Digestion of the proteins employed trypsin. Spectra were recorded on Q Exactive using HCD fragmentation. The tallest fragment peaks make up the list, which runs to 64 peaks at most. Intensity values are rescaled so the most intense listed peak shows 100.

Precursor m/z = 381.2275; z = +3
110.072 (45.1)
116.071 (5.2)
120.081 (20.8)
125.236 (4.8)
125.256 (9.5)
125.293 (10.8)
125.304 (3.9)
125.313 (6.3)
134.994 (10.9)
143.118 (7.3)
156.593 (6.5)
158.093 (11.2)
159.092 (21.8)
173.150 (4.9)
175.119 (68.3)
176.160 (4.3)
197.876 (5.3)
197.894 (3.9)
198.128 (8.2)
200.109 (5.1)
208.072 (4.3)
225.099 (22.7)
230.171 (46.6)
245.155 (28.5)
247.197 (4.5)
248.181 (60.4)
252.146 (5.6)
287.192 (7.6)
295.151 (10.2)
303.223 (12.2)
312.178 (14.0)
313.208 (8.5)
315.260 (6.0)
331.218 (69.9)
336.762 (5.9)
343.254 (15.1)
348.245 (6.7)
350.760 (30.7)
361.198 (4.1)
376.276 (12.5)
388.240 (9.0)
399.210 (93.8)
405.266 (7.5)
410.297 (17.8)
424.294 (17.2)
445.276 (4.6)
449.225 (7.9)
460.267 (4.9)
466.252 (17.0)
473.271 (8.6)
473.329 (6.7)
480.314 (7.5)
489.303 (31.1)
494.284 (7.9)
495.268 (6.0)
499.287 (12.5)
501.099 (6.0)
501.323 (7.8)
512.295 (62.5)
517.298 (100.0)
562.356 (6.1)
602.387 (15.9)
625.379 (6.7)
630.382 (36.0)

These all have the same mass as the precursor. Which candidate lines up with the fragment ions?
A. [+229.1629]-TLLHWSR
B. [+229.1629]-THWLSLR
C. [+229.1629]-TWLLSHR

[+229.1629]-TWLLSHR, listed as C. Count of matched b and y ions: 2 for A, 2 for B and 10 for C.

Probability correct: 0.99
Annotated peaks: y1 175.119 | y2 312.178 | y2^2+ 156.593 | y3 399.210 | y3^2+ 200.109 | y4 512.295 | y5 625.379 | b1 331.218 | b2 517.298 | b3 630.382 | y1-17 158.093 | y2-17 295.151 | y4-18 494.284 | y4-17 495.268 | b2-18 499.287 | a1 303.223 | a2 489.303 | a3 602.387 | int. SH 225.099 | imm H 110.072 | imm W 159.092 | cleaved tag 230.171